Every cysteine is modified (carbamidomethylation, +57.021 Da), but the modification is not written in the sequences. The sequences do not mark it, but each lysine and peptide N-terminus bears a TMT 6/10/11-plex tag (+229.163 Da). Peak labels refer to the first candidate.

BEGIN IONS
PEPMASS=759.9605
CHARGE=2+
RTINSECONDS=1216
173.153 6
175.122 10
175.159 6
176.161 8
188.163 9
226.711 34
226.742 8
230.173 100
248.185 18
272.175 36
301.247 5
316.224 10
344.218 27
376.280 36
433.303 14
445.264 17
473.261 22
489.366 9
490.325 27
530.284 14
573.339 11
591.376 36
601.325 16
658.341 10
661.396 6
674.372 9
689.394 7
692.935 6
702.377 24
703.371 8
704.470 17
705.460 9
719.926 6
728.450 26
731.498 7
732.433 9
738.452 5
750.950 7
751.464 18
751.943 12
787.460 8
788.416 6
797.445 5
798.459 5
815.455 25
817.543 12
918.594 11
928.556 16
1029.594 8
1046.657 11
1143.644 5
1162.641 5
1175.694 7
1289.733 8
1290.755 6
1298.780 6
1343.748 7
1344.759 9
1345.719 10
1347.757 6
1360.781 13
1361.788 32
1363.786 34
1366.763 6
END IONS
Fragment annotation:
376.28	y1
433.30	y2
490.33	y3
591.38	y4
704.47	y5
817.54	y6
918.59	y7
1046.66	y9
1175.69	y10
344.22	b1
473.26	b2
530.28	b3
601.33	b4
702.38	b5
815.46	b6
928.56	b7
1029.59	b8
1143.64	b10
797.45	b6-H2O
316.22	a1
445.26	a2
674.37	a5
787.46	a6
750.95	p-H2O++
230.17	tag ion
703.37	b5 isotope
798.46	b6-H2O isotope
Rank 1: NEGATLLTGGK
Probability: 99%
Other contenders: none
Elemental formula: C60[13C]8H117N15[15N]2O21
Error: +16.1 ppm
Matched intensity: 54%
Neutral mass: 1517.906 Da
Residues the ladder does not order: none

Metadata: Origin (species): Arabidopsis thaliana. Recorded for this sample: material: whole seedlings. The protease used was trypsin. Acquired on Q Exactive with HCD.